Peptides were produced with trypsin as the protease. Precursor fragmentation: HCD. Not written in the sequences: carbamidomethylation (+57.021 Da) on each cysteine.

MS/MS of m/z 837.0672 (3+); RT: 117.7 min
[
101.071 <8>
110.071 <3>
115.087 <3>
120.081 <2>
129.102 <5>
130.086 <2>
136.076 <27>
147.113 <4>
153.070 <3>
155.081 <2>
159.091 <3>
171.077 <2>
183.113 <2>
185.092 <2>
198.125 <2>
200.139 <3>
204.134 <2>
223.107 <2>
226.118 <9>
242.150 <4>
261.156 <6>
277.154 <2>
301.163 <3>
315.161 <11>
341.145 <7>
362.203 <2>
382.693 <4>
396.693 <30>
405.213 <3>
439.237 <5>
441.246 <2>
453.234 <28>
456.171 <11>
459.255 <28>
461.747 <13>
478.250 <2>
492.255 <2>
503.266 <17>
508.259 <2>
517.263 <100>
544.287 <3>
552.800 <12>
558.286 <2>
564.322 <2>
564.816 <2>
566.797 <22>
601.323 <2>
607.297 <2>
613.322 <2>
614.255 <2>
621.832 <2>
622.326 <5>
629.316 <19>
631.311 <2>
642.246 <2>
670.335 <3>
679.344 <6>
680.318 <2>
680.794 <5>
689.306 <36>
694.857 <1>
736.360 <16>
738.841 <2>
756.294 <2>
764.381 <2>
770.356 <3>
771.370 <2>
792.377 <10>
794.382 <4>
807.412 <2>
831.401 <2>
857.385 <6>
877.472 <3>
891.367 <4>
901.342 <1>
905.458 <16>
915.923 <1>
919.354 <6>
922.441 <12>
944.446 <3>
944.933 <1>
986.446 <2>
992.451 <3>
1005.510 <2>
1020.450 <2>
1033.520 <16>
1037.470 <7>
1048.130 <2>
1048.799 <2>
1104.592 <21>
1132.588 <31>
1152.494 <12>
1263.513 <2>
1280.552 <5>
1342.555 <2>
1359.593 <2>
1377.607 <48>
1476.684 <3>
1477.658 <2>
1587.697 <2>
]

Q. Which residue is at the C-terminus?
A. K, that is, lysine.

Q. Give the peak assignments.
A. 147.113 = y1, 204.134 = y2, 261.156 = y3, 362.203 = y4, 459.255 = y5, 679.344 = y7, 736.360 = y8, 922.441 = y9, 1037.470 = y10, 1152.494 = y11, 1280.552 = y12, 1377.607 = y13, 689.306 = y13^2, 1476.684 = y14, 738.841 = y14^2, 492.255 = b4, 629.316 = b5, 315.161 = b5^2, 792.377 = b6, 396.693 = b6^2, 905.458 = b7, 453.234 = b7^2, 1033.520 = b8, 517.263 = b8^2, 1132.588 = b9, 566.797 = b9^2, 794.382 = b13^2, 915.923 = b15^2, 944.446 = b16^2, 129.102 = y1-H2O, 130.086 = y1-NH3, 441.246 = y5-H2O, 1359.593 = y13-H2O, 680.794 = y13-NH3^2, 1587.697 = y15-NH3, 508.259 = b8-H2O^2, 558.286 = b9-NH3^2, 601.323 = a5, 764.381 = a6, 877.472 = a7, 1104.592 = a9, 198.125 = int. PQ-CO, 226.118 = int. PQ, 242.150 = int. LQ, 277.154 = int. YL, 341.145 = int. PQD, 405.213 = int. YLQ, 456.171 = int. PQDD, 642.246 = int. PQDDW, 101.071 = Q immonium, 110.071 = H immonium, 136.076 = Y immonium, 159.091 = W immonium

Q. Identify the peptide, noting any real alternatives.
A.
1) ARTYHYLQVPQDDWGGYPTGGK - almost certain, 99%

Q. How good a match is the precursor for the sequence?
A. Compared with the calculated m/z (837.0680), the error amounts to -1.0 ppm.

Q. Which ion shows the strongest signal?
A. Peak at m/z 517.263, assigned b8^2: the first 8 residues (ARTYHYLQ), charge 2+.